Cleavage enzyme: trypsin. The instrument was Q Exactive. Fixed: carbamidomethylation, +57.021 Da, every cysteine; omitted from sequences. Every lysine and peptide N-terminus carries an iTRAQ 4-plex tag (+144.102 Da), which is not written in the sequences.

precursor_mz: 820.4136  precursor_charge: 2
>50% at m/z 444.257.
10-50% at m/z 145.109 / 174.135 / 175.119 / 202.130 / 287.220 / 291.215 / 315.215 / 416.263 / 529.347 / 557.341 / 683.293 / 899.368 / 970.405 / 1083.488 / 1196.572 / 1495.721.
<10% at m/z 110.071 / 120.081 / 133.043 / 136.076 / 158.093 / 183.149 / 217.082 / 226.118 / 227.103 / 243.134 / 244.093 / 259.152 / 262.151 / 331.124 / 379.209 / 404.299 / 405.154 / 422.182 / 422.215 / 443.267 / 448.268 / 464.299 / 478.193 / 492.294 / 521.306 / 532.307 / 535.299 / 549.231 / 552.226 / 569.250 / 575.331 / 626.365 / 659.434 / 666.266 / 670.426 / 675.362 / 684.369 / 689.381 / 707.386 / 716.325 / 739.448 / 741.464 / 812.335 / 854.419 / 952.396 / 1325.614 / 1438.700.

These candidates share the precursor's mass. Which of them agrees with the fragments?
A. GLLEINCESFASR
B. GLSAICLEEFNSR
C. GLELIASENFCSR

C, that is, GLELIASENFCSR.

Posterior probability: 99%
Annotated peaks:
175.119: y1
262.151: y2
422.182: y3
569.250: y4
683.293: y5
812.335: y6
899.368: y7
970.405: y8
1083.488: y9
1196.572: y10
1325.614: y11
1438.700: y12
202.130: b1
315.215: b2
444.257: b3
557.341: b4
670.426: b5
741.464: b6
158.093: y1-NH3
405.154: y3-NH3
552.226: y4-NH3
666.266: y5-NH3
952.396: y8-H2O
174.135: a1
287.220: a2
416.263: a3
529.347: a4
217.082: int(SE)
243.134: int(LE)
244.093: int(EN)
331.124: int(SEN)
478.193: int(SENF)
120.081: Imm-F
133.043: Imm-C(cam)
145.109: intact tag